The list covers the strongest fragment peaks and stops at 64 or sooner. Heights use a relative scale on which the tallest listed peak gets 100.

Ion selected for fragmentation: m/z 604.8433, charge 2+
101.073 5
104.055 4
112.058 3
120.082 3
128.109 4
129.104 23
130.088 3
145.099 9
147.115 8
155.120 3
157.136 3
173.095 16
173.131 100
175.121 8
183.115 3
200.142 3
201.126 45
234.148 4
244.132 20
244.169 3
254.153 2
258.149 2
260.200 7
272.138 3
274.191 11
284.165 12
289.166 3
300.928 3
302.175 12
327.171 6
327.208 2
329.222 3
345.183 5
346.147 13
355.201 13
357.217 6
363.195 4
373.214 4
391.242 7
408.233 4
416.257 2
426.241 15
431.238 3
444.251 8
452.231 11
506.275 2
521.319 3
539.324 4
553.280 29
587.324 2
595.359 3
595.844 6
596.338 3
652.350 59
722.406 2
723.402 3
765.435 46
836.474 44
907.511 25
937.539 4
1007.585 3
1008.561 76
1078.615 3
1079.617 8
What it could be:
1. TVTAAIVTYNR 0.99
Monoisotopic mass: 1207.6561 Da
Intensity explained: 75%
Bond coverage: 9 of 10
Neutral mass: 1207.672 Da
Residues the ladder does not order: T1-V2
Fragment ions: int(TA-CO) at 145.10, int(TA) at 173.10, a2 at 173.13, y1 at 175.12, b2-H2O at 183.12, b2 at 201.13, int(TAA) at 244.13, y2-NH3 at 272.14, b3-H2O at 284.17, y2 at 289.17, b3 at 302.18, b4-H2O at 355.20, int(TAAI) at 357.22, b4 at 373.21, a5 at 416.26, b5-H2O at 426.24, b5 at 444.25, y3 at 452.23, b6-H2O at 539.32, y4 at 553.28, y5 at 652.35, y6 at 765.44, y7 at 836.47, y8 at 907.51, y9 at 1008.56

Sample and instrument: Experimental condition: material: bacterial cells; medium: meat simulation medium; time: exponential growth phase. Digestion enzyme: trypsin. Instrument: Q Exactive HF-X, HCD.